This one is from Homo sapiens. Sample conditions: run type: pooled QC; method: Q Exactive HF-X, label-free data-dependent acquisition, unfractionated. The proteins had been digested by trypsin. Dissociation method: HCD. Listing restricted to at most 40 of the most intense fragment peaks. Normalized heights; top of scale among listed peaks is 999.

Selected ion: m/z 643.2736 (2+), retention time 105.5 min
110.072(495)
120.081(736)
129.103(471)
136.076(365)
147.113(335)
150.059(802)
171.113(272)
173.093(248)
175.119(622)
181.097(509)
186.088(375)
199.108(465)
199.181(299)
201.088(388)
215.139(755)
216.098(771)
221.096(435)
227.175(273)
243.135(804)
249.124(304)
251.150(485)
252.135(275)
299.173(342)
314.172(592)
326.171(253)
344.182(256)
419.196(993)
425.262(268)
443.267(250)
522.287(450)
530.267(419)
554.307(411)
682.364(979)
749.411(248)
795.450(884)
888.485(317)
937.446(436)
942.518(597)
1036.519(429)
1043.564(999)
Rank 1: SQSSNDTFPTAM - likely
Measured neutral mass: 1284.533 Da
What each peak is:
- imm(F), 120.081
- y1, 150.059
- b2, 216.098
- y2, 221.096
- y4, 419.196